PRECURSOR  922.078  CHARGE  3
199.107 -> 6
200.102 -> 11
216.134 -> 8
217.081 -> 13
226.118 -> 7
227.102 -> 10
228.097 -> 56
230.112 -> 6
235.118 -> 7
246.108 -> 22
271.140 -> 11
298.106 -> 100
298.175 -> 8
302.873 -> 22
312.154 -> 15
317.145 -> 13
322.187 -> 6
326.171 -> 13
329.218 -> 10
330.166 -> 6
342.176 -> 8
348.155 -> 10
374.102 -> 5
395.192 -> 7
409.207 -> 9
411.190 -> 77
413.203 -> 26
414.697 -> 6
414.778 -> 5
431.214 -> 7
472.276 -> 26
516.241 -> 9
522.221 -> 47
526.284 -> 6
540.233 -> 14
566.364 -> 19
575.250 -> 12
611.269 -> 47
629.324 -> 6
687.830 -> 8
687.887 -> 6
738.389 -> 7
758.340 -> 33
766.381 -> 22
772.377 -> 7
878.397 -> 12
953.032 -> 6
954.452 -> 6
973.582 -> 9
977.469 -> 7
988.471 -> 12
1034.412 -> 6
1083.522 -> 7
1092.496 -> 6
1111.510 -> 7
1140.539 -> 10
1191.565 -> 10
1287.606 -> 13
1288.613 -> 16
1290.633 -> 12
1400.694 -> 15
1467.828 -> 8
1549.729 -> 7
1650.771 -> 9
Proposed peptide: SSAAQAIHPGYGFLSENM[+15.9949]EFAELC[+47.9847]K
Reliability: 60%
Observed mass: 2763.212 Da
What each peak is:
m/z 298.106: y2
m/z 411.190: y3
m/z 228.097: b3-H2O
m/z 522.221: y4-H2O
m/z 611.269: y5
m/z 758.340: y6
m/z 766.381: b8
m/z 246.108: b3
m/z 1288.613: b13 13C
m/z 312.154: internal LSE-H2O
m/z 1400.694: b14
m/z 540.233: y4
m/z 317.145: b4
m/z 1287.606: b13
m/z 217.081: internal SE
m/z 200.102: internal AQ
m/z 271.140: internal AAQ
m/z 1140.539: b12
m/z 348.155: internal EFA
m/z 516.241: b6
m/z 342.176: internal AAQA
m/z 738.389: a8
m/z 235.118: internal HP
m/z 1083.522: b11
m/z 1034.412: y8
m/z 322.187: internal AIH
m/z 230.112: internal SAA
m/z 330.166: internal LSE
m/z 629.324: b7

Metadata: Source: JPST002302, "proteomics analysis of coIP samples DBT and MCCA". Source species: Mus musculus. Experimental condition: treatment: anti-MCCA antibody pull-down. Proteins were digested with trypsin. The instrument was Q Exactive, and the fragmentation method was HCD.